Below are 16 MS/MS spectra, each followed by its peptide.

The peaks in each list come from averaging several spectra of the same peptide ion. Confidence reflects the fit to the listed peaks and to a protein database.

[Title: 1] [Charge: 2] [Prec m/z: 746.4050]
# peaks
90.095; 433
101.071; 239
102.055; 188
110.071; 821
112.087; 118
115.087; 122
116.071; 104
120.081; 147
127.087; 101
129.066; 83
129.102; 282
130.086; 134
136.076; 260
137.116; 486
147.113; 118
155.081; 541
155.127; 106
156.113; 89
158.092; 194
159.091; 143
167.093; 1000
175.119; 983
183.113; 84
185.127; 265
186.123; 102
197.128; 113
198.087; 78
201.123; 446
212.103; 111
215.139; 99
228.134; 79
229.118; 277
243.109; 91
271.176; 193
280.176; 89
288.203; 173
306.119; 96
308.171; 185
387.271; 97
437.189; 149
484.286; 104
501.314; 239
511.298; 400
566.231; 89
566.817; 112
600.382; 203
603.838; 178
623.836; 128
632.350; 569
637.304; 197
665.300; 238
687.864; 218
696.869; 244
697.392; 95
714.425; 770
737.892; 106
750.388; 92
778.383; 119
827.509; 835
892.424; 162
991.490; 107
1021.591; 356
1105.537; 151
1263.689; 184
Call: VEGGQH(+57.02)LNVNVLR (confident, 99%)
Taxon: Escherichia coli
Identified fragments: 101.07 = imm(Q) | 102.06 = imm(E) | 110.07 = imm(H) | 112.09 = imm(R-NH3) | 158.09 = y1-NH3 | 175.12 = y1 | 201.12 = a2 | 228.13 = LN internal | 229.12 = b2 | 243.11 = GGQ internal | 271.18 = y2-NH3 | 280.18 = H(+57.02)L-CO internal | 288.20 = y2 | 308.17 = H(+57.02)L internal | 387.27 = y3 | 437.19 = GGQH(+57.02) internal | 484.29 = y4-NH3 | 501.31 = y4 | 511.30 = y8++ | 566.82 = y9-NH3++ | 600.38 = y5 | 603.84 = y10++ | 623.84 = y11-NH3++ | 632.35 = y11++ | 637.30 = a6 | 665.30 = b6 | 687.86 = y12-H2O++ | 696.87 = y12++ | 697.39 = y6-NH3 | 714.43 = y6 | 737.89 = p-NH3++ | 750.39 = a7 | 778.38 = b7 | 827.51 = y7 | 892.42 = b8 | 991.49 = b9 | 1021.59 = y8 | 1105.54 = b10 | 1263.69 = y11

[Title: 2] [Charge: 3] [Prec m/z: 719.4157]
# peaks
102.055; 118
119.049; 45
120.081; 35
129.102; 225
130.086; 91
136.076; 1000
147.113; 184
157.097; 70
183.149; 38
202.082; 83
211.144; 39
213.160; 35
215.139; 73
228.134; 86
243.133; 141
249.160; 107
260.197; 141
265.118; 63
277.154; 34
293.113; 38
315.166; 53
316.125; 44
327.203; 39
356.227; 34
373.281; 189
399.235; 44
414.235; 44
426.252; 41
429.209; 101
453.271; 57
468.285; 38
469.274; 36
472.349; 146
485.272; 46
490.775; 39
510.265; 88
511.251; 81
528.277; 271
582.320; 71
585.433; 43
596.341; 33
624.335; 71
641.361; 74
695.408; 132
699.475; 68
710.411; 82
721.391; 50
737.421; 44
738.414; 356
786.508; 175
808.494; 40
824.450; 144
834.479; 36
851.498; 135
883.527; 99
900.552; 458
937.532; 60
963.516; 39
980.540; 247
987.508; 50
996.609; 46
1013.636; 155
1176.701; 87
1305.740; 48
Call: (+43.01)-LNKEPIIEYLNSNIVLLK (probable, 95%)
Taxon: Escherichia coli
Identified fragments: 102.06 = imm(E) | 129.10 = a1 | 130.09 = y1-NH3 | 136.08 = imm(Y) | 147.11 = y1 | 157.10 = b1 | 183.15 = PI-CO internal | 202.08 = NS internal | 211.14 = PI internal | 213.16 = IV internal | 215.14 = IE-CO internal | 228.13 = LN internal | 243.13 = IE internal | 249.16 = YL-CO internal | 260.20 = y2 | 265.12 = EY-CO internal | 277.15 = YL internal | 293.11 = EY internal | 315.17 = LNS internal | 316.13 = NSN internal | 327.20 = NIV internal | 373.28 = y3 | 399.24 = b3 | 414.24 = SNIV internal | 426.25 = b7++ | 429.21 = LNSN internal | 453.27 = EPII internal | 468.29 = KEPI internal | 472.35 = y4 | 490.78 = b8++ | 510.27 = b4-H2O | 511.25 = b4-NH3 | 528.28 = b4 | 585.43 = y5 | 699.48 = y6 | 710.41 = a6 | 721.39 = b6-NH3 | 738.41 = b6 | 786.51 = y7 | 834.48 = b7-NH3 | 851.50 = b7 | 883.53 = y8-NH3 | 900.55 = y8 | 963.52 = b8-NH3 | 980.54 = b8 | 996.61 = y9-NH3 | 1013.64 = y9 | 1176.70 = y10 | 1305.74 = y11

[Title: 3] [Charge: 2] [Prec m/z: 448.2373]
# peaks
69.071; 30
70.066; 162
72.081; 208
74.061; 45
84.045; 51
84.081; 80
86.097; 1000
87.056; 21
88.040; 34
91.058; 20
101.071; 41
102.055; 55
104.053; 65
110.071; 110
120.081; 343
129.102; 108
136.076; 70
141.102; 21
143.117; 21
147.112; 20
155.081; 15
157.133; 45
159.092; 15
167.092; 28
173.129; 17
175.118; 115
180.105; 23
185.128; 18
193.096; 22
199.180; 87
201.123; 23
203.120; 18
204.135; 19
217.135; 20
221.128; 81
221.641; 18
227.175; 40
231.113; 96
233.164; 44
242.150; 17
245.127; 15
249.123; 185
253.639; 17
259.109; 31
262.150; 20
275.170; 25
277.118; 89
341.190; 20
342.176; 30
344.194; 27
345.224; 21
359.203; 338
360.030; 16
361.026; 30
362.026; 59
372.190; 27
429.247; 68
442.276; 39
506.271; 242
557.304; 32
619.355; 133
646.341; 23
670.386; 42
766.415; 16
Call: EFIFPSR (confident, 99%)
Taxon: Escherichia coli
Identified fragments: 70.07 = imm(P) | 84.05 = imm(E-H2O) | 86.10 = imm(L/I) | 102.06 = a1 | 120.08 = imm(F) | 175.12 = y1 | 245.13 = y2-NH3 | 249.12 = a2 | 253.64 = y4++ | 259.11 = b2-H2O | 262.15 = y2 | 277.12 = b2 | 341.19 = y3-H2O | 342.18 = y3-NH3 | 359.20 = y3 | 372.19 = b3-H2O | 506.27 = y4 | 619.36 = y5 | 766.42 = y6

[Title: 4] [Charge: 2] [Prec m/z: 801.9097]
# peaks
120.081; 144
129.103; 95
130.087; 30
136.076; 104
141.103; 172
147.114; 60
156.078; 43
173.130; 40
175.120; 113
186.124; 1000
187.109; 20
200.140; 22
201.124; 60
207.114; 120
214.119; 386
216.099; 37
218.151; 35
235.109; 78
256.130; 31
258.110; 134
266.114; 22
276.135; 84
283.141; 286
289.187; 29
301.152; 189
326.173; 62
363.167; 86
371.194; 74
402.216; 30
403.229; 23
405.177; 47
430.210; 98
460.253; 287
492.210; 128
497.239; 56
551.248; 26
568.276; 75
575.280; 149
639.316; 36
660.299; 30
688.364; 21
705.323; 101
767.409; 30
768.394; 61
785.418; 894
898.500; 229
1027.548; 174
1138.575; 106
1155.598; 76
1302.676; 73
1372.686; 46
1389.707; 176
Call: (+57.02)-GVSFQELPIDGNAAK (confident, 99%)
Taxon: Escherichia coli
Identified fragments: 120.08 = imm(F) | 129.10 = y1-H2O | 130.09 = y1-NH3 | 147.11 = y1 | 186.12 = a2 | 187.11 = VS internal | 200.14 = y2-H2O | 201.12 = y2-NH3 | 207.11 = SF-CO internal | 214.12 = b2 | 218.15 = y2 | 235.11 = SF internal | 258.11 = QE internal | 276.14 = FQ internal | 283.14 = b3-H2O | 289.19 = y3 | 301.15 = b3 | 326.17 = PID internal | 363.17 = SFQ internal | 371.19 = QEL internal | 403.23 = y4 | 405.18 = FQE internal | 430.21 = b4-H2O | 460.25 = y5 | 492.21 = SFQE internal | 497.24 = PIDGN internal | 568.28 = PIDGNA internal | 575.28 = y6 | 688.36 = y7 | 705.32 = b6 | 767.41 = y8-H2O | 768.39 = y8-NH3 | 785.42 = y8 | 898.50 = y9 | 1027.55 = y10 | 1138.58 = y11-NH3 | 1155.60 = y11 | 1302.68 = y12 | 1372.69 = y13-NH3 | 1389.71 = y13

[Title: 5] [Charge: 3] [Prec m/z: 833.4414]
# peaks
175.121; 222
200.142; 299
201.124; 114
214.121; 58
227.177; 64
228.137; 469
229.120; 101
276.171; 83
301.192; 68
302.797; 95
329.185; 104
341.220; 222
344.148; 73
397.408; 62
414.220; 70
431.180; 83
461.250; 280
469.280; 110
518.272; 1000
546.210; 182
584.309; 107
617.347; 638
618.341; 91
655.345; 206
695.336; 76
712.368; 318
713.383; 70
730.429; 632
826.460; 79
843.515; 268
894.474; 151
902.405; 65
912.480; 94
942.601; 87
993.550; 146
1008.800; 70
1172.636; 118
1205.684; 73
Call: (+57.02)-VALQDAGLSVSDIDDVILVGGQTR (confident, 99%)
Taxon: Escherichia coli
Identified fragments: 175.12 = y1 | 200.14 = a2 | 201.12 = LS internal | 214.12 = VGG internal | 227.18 = IL internal | 228.14 = b2 | 229.12 = DI internal | 276.17 = y2 | 329.19 = AGLS internal | 341.22 = b3 | 344.15 = DID internal | 431.18 = SDID internal | 461.25 = y4 | 469.28 = b4 | 518.27 = y5 | 584.31 = b5 | 617.35 = y6 | 618.34 = y6 isotope | 655.35 = b6 | 695.34 = b7-NH3 | 712.37 = b7 | 730.43 = y7 | 843.52 = y8 | 894.47 = b9-H2O | 912.48 = b9 | 993.55 = b10-H2O | 1172.64 = y11

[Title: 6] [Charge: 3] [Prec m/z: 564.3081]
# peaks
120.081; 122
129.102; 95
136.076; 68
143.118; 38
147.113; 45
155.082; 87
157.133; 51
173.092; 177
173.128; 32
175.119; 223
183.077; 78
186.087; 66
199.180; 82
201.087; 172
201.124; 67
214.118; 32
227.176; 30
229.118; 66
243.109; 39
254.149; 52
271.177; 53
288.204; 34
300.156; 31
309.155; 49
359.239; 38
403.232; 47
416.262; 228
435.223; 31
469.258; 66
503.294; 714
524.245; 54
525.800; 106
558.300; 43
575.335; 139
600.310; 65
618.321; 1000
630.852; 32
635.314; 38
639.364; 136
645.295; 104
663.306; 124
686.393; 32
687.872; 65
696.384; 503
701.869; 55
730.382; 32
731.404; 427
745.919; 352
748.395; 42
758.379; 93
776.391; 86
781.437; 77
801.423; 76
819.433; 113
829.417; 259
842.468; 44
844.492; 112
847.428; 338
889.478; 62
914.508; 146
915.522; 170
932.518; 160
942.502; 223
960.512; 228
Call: EAVNQVIALLDSGALR + a sodium ion in place of a proton (+21.982 Da) (site open) (confident, 99%)
Taxon: Escherichia coli
Identified fragments: 173.09 = a2 | 175.12 = y1 | 183.08 = b2-H2O | 201.09 = b2 | 271.18 = y2-NH3 | 288.20 = y2 | 300.16 = b3 | 359.24 = y3 | 416.26 = y4 | 435.22 = ALLD(+21.98) internal | 469.26 = y9++ | 503.29 = y5 | 524.25 = b5-H2O | 525.80 = y10++ | 558.30 = p-H2O+++ | 575.34 = y11++ | 630.85 = y12-NH3++ | 639.36 = y12++ | 687.87 = y13-NH3++ | 696.38 = y13++ | 745.92 = y14++ | 781.44 = y15++

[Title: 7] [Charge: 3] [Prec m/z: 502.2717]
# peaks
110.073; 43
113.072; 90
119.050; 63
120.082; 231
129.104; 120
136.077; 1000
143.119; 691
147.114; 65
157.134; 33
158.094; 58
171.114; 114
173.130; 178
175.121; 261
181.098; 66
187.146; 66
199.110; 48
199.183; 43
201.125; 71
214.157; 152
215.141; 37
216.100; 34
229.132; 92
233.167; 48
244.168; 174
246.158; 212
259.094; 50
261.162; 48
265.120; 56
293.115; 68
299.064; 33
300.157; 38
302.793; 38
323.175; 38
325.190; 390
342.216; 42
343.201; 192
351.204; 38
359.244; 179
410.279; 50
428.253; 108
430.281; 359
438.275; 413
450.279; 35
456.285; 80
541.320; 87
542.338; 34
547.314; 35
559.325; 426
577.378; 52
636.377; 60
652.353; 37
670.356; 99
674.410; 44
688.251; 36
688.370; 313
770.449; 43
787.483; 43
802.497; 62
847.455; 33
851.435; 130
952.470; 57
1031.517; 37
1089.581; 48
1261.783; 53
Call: (+57.02)-LATLPTYEEAIAR (confident, 99%)
Taxon: Escherichia coli
Identified fragments: 136.08 = imm(Y) | 143.12 = a1 | 158.09 = y1-NH3 | 171.11 = b1 | 175.12 = y1 | 181.10 = PT-H2O internal | 187.15 = TL-CO internal | 199.11 = PT internal | 214.16 = a2 | 215.14 = TL internal | 229.13 = y2-NH3 | 246.16 = y2 | 259.09 = EE internal | 265.12 = TY internal | 293.12 = YE internal | 325.19 = b3-H2O | 342.22 = y3-NH3 | 343.20 = b3 | 359.24 = y3 | 430.28 = y4 | 438.28 = b4-H2O | 456.29 = b4 | 541.32 = y5-H2O | 559.33 = y5 | 636.38 = b6-H2O | 670.36 = y6-H2O | 688.37 = y6 | 851.44 = y7 | 1031.52 = y9-H2O

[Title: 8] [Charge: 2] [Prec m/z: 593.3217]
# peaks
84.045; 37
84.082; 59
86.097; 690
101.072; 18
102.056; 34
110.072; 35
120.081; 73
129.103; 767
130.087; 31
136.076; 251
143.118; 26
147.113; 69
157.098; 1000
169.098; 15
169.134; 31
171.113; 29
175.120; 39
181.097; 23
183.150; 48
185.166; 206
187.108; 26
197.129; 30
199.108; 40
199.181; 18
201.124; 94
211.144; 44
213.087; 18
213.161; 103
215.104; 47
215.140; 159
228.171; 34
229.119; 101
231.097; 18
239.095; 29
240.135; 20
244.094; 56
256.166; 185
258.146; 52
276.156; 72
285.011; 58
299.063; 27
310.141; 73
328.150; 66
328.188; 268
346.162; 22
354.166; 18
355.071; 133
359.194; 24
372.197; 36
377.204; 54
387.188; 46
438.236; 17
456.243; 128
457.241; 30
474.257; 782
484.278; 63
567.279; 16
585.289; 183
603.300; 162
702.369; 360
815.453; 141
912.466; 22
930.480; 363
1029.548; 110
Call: (+43.01)-LVDIVEPTEK (confident, 99%)
Taxon: Escherichia coli
Identified fragments: 84.05 = imm(E-H2O) | 84.08 = imm(K-NH3) | 86.10 = imm(L/I) | 102.06 = imm(E) | 129.10 = a1 | 130.09 = y1-NH3 | 147.11 = y1 | 157.10 = b1 | 171.11 = PT-CO internal | 181.10 = PT-H2O internal | 185.17 = IV-CO internal | 187.11 = VD-CO internal | 199.11 = PT internal | 201.12 = DI-CO internal | 213.09 = TE-H2O internal | 213.16 = IV internal | 215.10 = VD internal | 228.17 = a2 | 229.12 = DI internal | 231.10 = TE internal | 256.17 = b2 | 258.15 = y2-H2O | 276.16 = y2 | 310.14 = EPT-H2O internal | 328.15 = EPT internal | 328.19 = VDI internal | 359.19 = y3-H2O | 377.20 = y3 | 456.24 = y4-H2O | 457.24 = y4-H2O isotope | 474.26 = y4 | 484.28 = b4 | 585.29 = y5-H2O | 603.30 = y5 | 702.37 = y6 | 815.45 = y7 | 912.47 = y8-H2O | 930.48 = y8 | 1029.55 = y9

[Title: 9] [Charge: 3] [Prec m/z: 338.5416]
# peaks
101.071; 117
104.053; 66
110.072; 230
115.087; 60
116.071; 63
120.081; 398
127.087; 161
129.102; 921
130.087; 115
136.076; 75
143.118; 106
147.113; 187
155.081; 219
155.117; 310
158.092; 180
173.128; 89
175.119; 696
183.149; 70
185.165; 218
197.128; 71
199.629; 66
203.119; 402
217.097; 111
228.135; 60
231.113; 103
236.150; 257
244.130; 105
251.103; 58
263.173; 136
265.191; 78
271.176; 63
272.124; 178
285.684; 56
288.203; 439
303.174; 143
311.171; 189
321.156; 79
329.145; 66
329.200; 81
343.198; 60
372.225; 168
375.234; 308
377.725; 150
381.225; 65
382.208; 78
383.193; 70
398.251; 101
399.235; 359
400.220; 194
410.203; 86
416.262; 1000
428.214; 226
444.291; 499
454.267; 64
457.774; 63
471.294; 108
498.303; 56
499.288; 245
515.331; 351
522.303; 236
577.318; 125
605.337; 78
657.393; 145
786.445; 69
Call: VKDGVVQLR (confident, 99%)
Taxon: Escherichia coli
Identified fragments: 101.07 = imm(Q) | 158.09 = y1-NH3 | 175.12 = y1 | 271.18 = y2-NH3 | 272.12 = DGV internal | 288.20 = y2 | 343.20 = b3 | 372.23 = a4 | 382.21 = b4-H2O | 383.19 = b4-NH3 | 398.25 = y3-H2O | 399.24 = y3-NH3 | 400.22 = b4 | 416.26 = y3 | 457.77 = y8++ | 471.29 = a5 | 498.30 = y4-NH3 | 499.29 = b5 | 515.33 = y4 | 786.45 = y7

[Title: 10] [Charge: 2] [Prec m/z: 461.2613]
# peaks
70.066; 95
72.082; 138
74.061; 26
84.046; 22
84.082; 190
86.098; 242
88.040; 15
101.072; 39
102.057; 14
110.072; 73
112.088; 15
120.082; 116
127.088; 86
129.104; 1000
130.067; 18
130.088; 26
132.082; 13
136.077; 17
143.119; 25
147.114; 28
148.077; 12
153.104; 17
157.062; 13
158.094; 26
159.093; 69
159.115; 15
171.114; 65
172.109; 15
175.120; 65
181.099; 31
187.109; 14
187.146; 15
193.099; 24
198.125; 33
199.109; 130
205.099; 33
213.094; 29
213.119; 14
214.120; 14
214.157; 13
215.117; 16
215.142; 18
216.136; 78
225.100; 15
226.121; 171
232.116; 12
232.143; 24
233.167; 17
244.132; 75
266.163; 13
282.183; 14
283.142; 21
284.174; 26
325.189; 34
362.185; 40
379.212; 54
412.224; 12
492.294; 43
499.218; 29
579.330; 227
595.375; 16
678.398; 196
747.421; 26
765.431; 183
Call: (+57.02)-VSVSIFGR (confident, 99%)
Taxon: Escherichia coli
Identified fragments: 72.08 = imm(V) | 86.10 = imm(L/I) | 112.09 = imm(R-NH3) | 120.08 = imm(F) | 129.10 = a1 | 158.09 = y1-NH3 | 159.12 = SV-CO internal | 175.12 = y1 | 187.11 = SV internal | 205.10 = FG internal | 215.12 = y2-NH3 | 216.14 = a2 | 226.12 = b2-H2O | 232.14 = y2 | 244.13 = b2 | 325.19 = b3-H2O | 362.19 = y3-NH3 | 379.21 = y3 | 412.22 = b4-H2O | 492.29 = y4 | 579.33 = y5 | 678.40 = y6 | 765.43 = y7

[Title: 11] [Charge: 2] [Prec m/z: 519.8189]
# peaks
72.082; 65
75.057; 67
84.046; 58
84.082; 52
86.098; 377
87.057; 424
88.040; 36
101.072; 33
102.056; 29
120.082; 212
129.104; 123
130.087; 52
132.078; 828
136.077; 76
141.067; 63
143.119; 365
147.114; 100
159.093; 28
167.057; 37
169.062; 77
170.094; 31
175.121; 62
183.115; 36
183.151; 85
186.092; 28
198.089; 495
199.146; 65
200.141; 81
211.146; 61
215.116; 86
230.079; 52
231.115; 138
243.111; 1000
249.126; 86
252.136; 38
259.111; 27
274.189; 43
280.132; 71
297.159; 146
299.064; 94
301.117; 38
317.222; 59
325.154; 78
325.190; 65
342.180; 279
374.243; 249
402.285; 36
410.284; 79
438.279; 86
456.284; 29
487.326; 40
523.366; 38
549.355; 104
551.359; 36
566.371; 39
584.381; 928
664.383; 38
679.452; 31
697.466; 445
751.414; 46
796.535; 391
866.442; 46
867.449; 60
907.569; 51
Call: (+57.02)-GQVLPIGGLK (confident, 99%)
Taxon: Escherichia coli
Identified fragments: 72.08 = imm(V) | 84.05 = imm(Q-NH3) | 84.08 = imm(K-NH3) | 86.10 = imm(L/I) | 87.06 = a1 | 101.07 = imm(Q) | 129.10 = y1-H2O | 130.09 = y1-NH3 | 147.11 = y1 | 183.15 = LP-CO internal | 211.15 = LP internal | 215.12 = a2 | 243.11 = b2 | 317.22 = y3 | 325.15 = b3-NH3 | 325.19 = PIGG internal | 342.18 = b3 | 374.24 = y4 | 438.28 = QVLP internal | 487.33 = y5 | 584.38 = y6 | 697.47 = y7 | 796.54 = y8 | 907.57 = y9-NH3

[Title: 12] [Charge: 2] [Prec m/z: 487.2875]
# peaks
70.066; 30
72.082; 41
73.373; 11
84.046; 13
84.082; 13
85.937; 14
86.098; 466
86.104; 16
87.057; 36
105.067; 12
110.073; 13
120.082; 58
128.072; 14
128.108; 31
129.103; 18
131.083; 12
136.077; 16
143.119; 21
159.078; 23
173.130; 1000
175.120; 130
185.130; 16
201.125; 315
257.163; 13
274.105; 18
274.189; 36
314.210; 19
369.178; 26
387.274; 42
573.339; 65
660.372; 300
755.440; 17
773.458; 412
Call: SILSE(+57.02)LVR (confident, 99%)
Taxon: Escherichia coli
Identified fragments: 72.08 = imm(V) | 86.10 = imm(L/I) | 173.13 = a2 | 175.12 = y1 | 201.13 = b2 | 257.16 = y2-NH3 | 274.11 = SE(+57.02) internal | 274.19 = y2 | 314.21 = b3 | 387.27 = y3 | 573.34 = y4 | 660.37 = y5 | 755.44 = y6-H2O | 773.46 = y6

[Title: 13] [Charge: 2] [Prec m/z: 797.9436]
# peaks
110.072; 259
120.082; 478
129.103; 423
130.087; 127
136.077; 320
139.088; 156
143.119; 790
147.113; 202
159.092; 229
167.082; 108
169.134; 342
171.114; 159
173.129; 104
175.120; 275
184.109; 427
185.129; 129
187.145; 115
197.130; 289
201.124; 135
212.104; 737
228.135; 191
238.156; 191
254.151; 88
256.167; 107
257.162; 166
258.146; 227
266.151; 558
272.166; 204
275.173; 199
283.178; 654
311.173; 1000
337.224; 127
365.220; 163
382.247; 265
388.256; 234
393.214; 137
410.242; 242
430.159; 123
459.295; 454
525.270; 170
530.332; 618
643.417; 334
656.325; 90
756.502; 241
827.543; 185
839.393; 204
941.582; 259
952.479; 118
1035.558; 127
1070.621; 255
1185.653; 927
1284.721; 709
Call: (+57.02)-GPVVDENALIAALQK (confident, 99%)
Taxon: Escherichia coli
Identified fragments: 129.10 = y1-H2O | 130.09 = y1-NH3 | 147.11 = y1 | 169.13 = PV-CO internal | 184.11 = a2 | 185.13 = AL internal | 197.13 = PV internal | 212.10 = b2 | 256.17 = IAA internal | 257.16 = y2-H2O | 258.15 = y2-NH3 | 275.17 = y2 | 283.18 = a3 | 311.17 = b3 | 382.25 = a4 | 388.26 = y3 | 410.24 = b4 | 430.16 = DENA internal | 459.30 = y4 | 525.27 = b5 | 530.33 = y5 | 643.42 = y6 | 756.50 = y7 | 827.54 = y8 | 839.39 = b8 | 941.58 = y9 | 952.48 = b9 | 1070.62 = y10 | 1185.65 = y11 | 1284.72 = y12

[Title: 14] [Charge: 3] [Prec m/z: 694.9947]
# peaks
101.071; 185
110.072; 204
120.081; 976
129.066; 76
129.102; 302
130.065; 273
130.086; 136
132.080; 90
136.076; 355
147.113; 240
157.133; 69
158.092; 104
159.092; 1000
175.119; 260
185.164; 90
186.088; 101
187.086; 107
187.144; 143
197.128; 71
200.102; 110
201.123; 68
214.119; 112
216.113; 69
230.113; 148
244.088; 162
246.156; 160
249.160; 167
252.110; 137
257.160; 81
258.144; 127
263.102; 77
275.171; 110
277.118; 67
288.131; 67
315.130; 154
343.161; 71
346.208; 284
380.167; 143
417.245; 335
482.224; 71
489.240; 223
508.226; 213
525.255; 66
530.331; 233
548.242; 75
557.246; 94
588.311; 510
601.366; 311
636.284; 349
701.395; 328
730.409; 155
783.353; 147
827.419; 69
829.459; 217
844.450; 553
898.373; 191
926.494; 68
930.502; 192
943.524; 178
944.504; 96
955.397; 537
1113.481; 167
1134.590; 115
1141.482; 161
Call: NAQGM(+15.99)C(+57.02)SLAGFTQIVNEAR (confident, 99%)
Taxon: Escherichia coli
Identified fragments: 101.07 = imm(Q) | 120.08 = imm(F) | 158.09 = a2 | 175.12 = y1 | 186.09 = b2 | 246.16 = y2 | 315.13 = NEA internal | 343.16 = VNE internal | 489.24 = y4 | 588.31 = y5 | 701.40 = y6 | 829.46 = y7 | 930.50 = y8 | 1134.59 = y10

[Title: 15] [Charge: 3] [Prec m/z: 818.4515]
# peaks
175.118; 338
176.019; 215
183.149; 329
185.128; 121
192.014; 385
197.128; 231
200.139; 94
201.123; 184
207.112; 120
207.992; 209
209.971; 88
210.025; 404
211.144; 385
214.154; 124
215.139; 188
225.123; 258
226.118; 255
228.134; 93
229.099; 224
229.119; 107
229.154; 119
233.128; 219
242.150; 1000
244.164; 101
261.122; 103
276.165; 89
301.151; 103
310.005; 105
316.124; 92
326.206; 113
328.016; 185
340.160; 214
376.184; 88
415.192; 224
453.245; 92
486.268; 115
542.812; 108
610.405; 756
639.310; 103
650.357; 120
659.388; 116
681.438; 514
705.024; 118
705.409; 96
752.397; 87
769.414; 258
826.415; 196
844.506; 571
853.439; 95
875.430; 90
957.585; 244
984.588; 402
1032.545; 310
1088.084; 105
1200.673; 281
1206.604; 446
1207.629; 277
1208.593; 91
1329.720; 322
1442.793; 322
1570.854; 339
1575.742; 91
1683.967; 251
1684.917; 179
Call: LQINSNVLQ(+0.98)IENELYAPIRPK (probable, 85%); or LQIN(+0.98)SNVLQIENELYAPIRPK (unlikely, 5%)
Taxon: Escherichia coli
Identified fragments (first sequence): 214.15 = a2 | 225.12 = b2-NH3 | 242.15 = b2 | 244.16 = y2 | 301.15 = SNV internal | 316.12 = NSN internal | 415.19 = NSNV internal | 610.41 = y5 | 681.44 = y6 | 752.40 = b7-NH3 | 769.41 = b7 | 844.51 = y7 | 957.59 = y8 | 1200.67 = y10 | 1329.72 = y11 | 1442.79 = y12 | 1684.92 = y14

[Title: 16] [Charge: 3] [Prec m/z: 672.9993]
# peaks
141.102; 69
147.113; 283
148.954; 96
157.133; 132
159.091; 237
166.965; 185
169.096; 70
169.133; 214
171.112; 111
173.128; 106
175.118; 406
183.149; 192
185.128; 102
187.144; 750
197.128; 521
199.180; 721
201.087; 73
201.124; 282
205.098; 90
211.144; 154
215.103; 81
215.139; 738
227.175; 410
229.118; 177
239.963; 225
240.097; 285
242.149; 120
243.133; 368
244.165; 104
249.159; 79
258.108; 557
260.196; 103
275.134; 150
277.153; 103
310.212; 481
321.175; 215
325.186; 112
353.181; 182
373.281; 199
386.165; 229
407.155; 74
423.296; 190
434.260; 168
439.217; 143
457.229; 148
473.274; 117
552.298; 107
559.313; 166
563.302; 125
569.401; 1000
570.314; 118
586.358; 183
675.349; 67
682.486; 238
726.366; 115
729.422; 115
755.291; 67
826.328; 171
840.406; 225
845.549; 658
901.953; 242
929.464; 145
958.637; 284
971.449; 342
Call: EIVDIVDYVMNYEISSK (confident, 99%)
Taxon: Escherichia coli
Identified fragments: 147.11 = y1 | 215.14 = a2 | 243.13 = b2 | 321.18 = y3 | 407.16 = NYE internal | 434.26 = y4 | 439.22 = b4-H2O | 457.23 = b4 | 552.30 = b5-H2O | 563.30 = y5 | 570.31 = b5 | 726.37 = y6 | 840.41 = y7 | 929.46 = b8-H2O | 971.45 = y8

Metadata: Species: Escherichia coli. Fragmentation used: HCD.